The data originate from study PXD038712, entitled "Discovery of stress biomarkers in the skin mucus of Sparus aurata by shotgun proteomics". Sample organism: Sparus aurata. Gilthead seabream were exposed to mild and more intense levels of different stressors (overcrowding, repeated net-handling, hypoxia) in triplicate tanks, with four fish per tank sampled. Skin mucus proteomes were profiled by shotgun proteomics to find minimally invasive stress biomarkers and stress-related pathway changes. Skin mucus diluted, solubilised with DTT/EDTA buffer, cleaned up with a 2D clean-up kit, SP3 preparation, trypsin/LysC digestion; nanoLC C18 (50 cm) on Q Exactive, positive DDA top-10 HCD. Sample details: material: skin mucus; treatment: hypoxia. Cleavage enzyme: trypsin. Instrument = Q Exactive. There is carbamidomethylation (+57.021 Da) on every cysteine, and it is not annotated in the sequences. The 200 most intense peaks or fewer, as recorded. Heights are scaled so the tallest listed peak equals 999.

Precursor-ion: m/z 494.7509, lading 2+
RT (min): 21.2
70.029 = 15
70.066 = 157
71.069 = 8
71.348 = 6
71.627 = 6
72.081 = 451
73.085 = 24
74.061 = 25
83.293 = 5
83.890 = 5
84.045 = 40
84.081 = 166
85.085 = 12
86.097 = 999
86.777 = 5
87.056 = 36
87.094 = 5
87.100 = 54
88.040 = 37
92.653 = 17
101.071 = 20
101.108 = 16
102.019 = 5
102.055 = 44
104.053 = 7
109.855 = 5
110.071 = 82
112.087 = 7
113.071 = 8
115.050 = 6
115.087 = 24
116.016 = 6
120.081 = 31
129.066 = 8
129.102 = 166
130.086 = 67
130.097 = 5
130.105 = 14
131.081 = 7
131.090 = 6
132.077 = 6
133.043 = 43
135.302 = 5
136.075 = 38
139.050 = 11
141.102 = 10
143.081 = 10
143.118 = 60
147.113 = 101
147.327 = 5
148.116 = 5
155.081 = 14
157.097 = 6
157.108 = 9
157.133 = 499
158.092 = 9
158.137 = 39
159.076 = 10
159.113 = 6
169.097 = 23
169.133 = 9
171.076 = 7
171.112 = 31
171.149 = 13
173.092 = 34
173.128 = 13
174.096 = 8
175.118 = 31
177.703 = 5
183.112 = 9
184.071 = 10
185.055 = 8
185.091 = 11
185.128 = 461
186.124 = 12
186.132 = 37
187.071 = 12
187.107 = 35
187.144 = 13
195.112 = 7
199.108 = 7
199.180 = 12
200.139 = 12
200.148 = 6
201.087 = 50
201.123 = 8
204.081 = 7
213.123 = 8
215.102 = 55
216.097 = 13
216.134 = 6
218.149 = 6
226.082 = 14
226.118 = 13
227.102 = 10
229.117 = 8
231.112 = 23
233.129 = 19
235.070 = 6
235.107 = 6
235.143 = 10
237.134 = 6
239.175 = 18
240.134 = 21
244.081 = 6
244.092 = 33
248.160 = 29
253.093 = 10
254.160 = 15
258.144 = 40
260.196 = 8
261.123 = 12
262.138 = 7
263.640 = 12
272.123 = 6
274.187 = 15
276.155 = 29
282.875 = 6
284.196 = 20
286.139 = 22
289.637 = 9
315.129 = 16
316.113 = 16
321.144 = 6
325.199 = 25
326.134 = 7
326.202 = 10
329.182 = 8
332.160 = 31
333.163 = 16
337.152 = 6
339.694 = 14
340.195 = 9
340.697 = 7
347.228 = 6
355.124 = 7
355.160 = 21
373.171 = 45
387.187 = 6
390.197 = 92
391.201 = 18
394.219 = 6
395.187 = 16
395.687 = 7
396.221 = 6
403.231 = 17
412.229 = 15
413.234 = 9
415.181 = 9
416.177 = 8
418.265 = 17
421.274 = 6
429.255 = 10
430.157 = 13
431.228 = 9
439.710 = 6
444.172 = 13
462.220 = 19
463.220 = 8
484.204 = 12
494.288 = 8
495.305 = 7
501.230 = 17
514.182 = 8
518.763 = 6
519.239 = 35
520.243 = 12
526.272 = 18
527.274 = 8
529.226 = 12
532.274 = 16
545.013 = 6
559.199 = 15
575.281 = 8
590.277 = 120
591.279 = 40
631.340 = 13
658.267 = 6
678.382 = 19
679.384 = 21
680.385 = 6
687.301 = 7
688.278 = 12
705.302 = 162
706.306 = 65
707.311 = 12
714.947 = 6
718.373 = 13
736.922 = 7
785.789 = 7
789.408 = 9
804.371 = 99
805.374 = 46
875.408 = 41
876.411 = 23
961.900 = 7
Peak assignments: [(147.11, "y1+ +K"), (276.16, "y2+ +E"), (390.20, "y3+ +N"), (519.24, "y4+ +E"), (590.28, "y5+ +A"), (705.30, "y6+ +D"), (804.37, "y7+ +V"), (875.41, "y8+ +A"), (185.13, "b2+ +LA"), (284.20, "b3+ +V"), (129.10, "y1-H2O+"), (130.09, "y1-NH3+"), (258.14, "y2-H2O+"), (373.17, "y3-NH3+"), (501.23, "y4-H2O+"), (688.28, "y6-NH3+"), (157.13, "a2+"), (143.12, "int(AV-CO)"), (159.08, "int(DA-CO)"), (171.11, "int(AV)"), (173.09, "int(AE-CO)"), (187.07, "int(DA)"), (187.11, "int(VD-CO)"), (201.09, "int(AE)"), (215.10, "int(VD)"), (216.10, "int(EN-CO)"), (226.08, "int(EN-H2O)"), (244.09, "int(EN)"), (286.14, "int(AVD)"), (315.13, "int(AEN)"), (316.11, "int(DAE)"), (415.18, "int(VDAE)"), (430.16, "int(DAEN)"), (444.17, "int(AENE)"), (72.08, "immonium V"), (84.05, "immonium E-H2O"), (84.08, "immonium K-NH3"), (86.10, "immonium L/I"), (87.06, "immonium N"), (88.04, "immonium D"), (101.11, "immonium K"), (102.06, "immonium E"), (73.09, "immonium V isotope"), (85.09, "immonium K-NH3 isotope"), (130.11, "y1-H2O+ isotope"), (148.12, "y1+ isotope"), (158.14, "a2+ isotope"), (174.10, "int(AE-CO) isotope"), (186.13, "b2+ isotope"), (391.20, "y3+ isotope"), (520.24, "y4+ isotope"), (591.28, "y5+ isotope"), (706.31, "y6+ isotope"), (707.31, "y6+ 2nd isotope"), (805.37, "y7+ isotope"), (876.41, "y8+ isotope")]
Peptide: LAVDAENEK - almost certain, 99%
Modifications: none
Elemental formula: C41H69N11O17
Calculated monoisotopic mass: 987.4873 Da
Explained intensity: 72%
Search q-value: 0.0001
Protein's organism: Sparus aurata
Residues whose order the peaks leave open: none